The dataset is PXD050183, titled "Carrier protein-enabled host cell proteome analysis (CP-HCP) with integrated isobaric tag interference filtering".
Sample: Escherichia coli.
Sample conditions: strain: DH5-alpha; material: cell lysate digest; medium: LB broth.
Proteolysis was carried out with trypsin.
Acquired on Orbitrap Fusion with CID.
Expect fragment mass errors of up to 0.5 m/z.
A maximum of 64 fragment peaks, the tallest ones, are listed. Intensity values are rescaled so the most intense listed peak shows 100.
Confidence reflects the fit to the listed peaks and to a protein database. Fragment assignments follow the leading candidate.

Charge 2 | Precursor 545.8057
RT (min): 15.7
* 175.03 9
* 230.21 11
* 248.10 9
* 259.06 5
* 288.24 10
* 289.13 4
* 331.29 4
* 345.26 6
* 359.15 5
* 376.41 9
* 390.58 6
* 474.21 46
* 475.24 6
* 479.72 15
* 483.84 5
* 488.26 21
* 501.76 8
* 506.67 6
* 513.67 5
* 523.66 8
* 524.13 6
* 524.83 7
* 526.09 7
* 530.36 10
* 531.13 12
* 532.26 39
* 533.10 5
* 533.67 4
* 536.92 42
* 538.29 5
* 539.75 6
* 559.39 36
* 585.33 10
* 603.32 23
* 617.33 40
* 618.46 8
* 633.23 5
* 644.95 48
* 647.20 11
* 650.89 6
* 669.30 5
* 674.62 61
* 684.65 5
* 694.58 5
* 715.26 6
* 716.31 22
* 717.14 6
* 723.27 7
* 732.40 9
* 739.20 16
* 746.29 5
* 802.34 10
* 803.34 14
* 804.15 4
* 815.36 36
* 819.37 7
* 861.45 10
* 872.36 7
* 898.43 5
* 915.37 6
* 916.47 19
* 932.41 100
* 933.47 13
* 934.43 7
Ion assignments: 175.03 y1, 259.06 y2-NH3, 331.29 a1, 359.15 b1, 474.21 b2, 475.24 b2 M+1, 488.26 y4, 536.92 precursor-H2O++, 585.33 b3-H2O, 603.32 b3, 617.33 y5, 618.46 y5 M+1, 715.26 y6-NH3, 716.31 b4, 717.14 b4 M+1, 732.40 y6, 815.36 b5, 898.43 b6-H2O, 916.47 b6
Peptide: (+229.16)-EDELVTR (confidence 99%)
Mods: a TMT 6/10/11-plex tag on the N-terminus
Precursor mass error: +9.1 ppm
Explained intensity: 35%
Backbone bonds with an ion: 6 of 6
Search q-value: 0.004
Protein: Aerobic respiration control protein ArcA (arcA, P0A9Q3)
Protein's organism: Escherichia coli
Specificity: one end was not made by the enzyme
Residues the ladder does not order: none